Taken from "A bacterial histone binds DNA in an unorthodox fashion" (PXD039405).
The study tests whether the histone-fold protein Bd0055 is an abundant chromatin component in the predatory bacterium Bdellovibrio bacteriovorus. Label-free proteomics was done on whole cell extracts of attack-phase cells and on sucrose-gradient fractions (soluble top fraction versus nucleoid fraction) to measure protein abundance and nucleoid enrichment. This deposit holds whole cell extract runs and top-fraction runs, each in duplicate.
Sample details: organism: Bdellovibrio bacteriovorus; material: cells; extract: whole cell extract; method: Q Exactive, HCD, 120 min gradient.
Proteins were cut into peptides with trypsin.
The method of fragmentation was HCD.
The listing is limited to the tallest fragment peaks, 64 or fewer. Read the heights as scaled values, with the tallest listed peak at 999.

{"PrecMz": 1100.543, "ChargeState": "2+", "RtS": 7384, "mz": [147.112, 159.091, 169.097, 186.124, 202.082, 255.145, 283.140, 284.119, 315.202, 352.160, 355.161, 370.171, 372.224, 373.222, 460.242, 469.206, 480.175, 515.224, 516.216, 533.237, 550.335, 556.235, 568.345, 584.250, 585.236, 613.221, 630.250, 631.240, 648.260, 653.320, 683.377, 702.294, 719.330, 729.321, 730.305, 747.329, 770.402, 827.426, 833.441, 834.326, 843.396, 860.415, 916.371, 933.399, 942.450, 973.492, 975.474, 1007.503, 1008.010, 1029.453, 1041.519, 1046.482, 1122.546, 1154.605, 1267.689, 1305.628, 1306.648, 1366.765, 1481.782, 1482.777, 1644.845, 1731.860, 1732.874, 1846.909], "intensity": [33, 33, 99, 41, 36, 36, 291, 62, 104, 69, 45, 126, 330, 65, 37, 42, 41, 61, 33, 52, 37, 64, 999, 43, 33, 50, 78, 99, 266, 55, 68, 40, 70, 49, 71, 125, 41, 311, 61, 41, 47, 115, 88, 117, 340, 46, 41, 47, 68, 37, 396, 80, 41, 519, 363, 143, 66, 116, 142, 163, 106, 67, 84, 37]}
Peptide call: DAPANSYDVIIVDGSDPVGPAK [95%]
Molecular formula: C96H150N24O35 | Explained intensity: 74% | Bond coverage: 17 of 21 | Protein match: S-adenosylmethionine decarboxylase proenzyme (speE, Q6MHD4) | Taxon: Bdellovibrio bacteriovorus | Precursor neutral mass: 2199.071 Da
Ions assigned: 147.11 y1, 169.10 internal AP, 202.08 internal NS, 283.14 internal PAN, 315.20 y3, 355.16 b4, 370.17 internal PANS, 372.22 y4, 469.21 b5, 480.18 internal NSYD, 533.24 internal PANSY, 556.24 b6, 568.35 y6, 648.26 internal PANSYD, 683.38 y7, 770.40 y8, 827.43 y9, 834.33 b8, 916.37 b9-NH3, 933.40 b9, 942.45 y10, 1007.50 y20^2, 1008.01 y20^2 iso1, 1029.45 b10-NH3, 1041.52 y11, 1046.48 b10, 1154.61 y12, 1267.69 y13, 1366.77 y14, 1481.78 y15, 1482.78 y15 iso1, 1644.85 y16